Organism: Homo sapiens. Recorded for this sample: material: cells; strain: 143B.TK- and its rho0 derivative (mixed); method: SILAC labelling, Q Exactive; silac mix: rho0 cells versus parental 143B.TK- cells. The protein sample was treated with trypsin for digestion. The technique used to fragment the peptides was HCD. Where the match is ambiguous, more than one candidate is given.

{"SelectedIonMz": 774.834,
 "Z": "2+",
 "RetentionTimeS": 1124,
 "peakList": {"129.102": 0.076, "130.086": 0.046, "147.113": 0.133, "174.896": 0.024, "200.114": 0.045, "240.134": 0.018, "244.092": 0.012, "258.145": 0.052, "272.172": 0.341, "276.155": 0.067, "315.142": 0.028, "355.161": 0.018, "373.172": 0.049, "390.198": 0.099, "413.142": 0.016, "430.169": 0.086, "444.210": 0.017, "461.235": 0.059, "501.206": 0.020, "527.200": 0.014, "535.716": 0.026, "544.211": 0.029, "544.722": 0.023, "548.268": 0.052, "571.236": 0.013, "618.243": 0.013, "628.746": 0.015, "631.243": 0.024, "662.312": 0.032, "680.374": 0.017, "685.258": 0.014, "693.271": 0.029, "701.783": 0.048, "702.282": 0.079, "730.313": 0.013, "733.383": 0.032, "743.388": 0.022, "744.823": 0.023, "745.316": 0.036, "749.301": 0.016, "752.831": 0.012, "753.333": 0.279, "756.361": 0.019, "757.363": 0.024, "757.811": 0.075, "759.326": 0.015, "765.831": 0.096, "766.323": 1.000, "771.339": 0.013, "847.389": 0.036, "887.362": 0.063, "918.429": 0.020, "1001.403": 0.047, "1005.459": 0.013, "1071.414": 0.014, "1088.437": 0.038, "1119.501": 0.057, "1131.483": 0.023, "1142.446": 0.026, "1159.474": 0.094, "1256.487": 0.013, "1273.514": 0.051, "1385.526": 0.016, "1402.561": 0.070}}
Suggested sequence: (+43.01)-RDDNSAANNSANEK
Match confidence: 0.99
Chemical formula: C57H93N23O28
Monoisotopic mass: 1547.6560 Da
Intensity explained: 74%
Bonds covered: 12 of 13
Source protein: Eukaryotic translation initiation factor 4 gamma 2 (EIF4G2, P78344)
Organism: Homo sapiens
Precursor neutral mass: 1547.653 Da
Residues the ladder does not order: A7-N8
Fragment matches: 129.102 [y1-18] | 130.086 [y1-17] | 147.113 [y1] | 200.114 [b1] | 244.092 [internal NE] | 258.145 [y2-18] | 276.155 [y2] | 315.142 [b2] | 373.172 [y3-17] | 390.198 [y3] | 413.142 [b3-17] | 430.169 [b3] | 444.210 [y4-17] | 461.235 [y4] | 501.206 [b9^2] | 535.716 [b10-18^2] | 544.211 [b4] | 544.722 [b10^2] | 548.268 [y5] | 571.236 [b11-18^2] | 628.746 [b12-17^2] | 631.243 [b5] | 662.312 [y6] | 685.258 [b6-17] | 693.271 [b13-17^2] | 701.783 [b13^2] | 702.282 [b6] | 759.326 [y7-17] | 765.831 [precursor-18^2] | 766.323 [precursor-17^2] | 847.389 [y8] | 887.362 [b8] | 918.429 [y9] | 1001.403 [b9] | 1005.459 [y10] | 1071.414 [b10-17] | 1088.437 [b10] | 1119.501 [y11] | 1131.483 [a11] | 1142.446 [b11-17] | 1159.474 [b11] | 1256.487 [b12-17] | 1273.514 [b12] | 1385.526 [b13-17] | 1402.561 [b13]